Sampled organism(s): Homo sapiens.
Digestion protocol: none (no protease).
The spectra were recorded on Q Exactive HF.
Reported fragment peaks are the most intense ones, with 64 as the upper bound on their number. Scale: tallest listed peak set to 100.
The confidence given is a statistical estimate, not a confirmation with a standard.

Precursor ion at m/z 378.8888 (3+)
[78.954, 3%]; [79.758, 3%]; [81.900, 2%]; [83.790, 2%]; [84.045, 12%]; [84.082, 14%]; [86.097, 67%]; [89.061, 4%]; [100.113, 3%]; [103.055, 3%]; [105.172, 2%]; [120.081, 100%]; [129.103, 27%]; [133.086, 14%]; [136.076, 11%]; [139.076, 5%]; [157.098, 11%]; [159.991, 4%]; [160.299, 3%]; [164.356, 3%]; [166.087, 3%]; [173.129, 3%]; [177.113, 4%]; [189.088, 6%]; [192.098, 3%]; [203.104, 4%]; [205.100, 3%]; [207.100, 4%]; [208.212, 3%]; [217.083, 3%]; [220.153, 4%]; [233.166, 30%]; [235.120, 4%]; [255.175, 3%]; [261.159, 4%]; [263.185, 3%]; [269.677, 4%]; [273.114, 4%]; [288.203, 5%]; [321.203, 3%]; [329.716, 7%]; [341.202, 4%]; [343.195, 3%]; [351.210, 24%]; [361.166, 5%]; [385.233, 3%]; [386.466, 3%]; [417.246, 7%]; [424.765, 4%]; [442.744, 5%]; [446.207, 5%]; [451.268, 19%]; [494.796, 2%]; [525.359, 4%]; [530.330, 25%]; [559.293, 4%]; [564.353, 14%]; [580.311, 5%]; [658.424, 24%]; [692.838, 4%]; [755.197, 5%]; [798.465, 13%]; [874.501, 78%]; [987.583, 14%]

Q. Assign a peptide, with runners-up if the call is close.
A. FLSEKLERI (prob. 99%)

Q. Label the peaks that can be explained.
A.
- 84.045: immonium E-H2O
- 84.082: immonium K-NH3
- 86.097: immonium L/I
- 120.081: immonium F
- 189.088: int SE-CO
- 217.083: int SE
- 233.166: a2
- 261.159: b2
- 288.203: y2
- 321.203: y5-NH3++
- 329.716: y5++
- 385.233: y6-H2O++
- 417.246: y3
- 530.330: y4
- 658.424: y5
- 874.501: y7
- 987.583: y8

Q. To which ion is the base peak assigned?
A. mz=120.081; ion=immonium F; description=the immonium ion of phenylalanine

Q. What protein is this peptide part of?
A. Selenoprotein F (SELENOF, O60613), residues 157 to 165.

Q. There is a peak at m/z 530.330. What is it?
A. m/z 530.330 is labelled y4, which refers to the last 4 residues (LERI), charge 1+.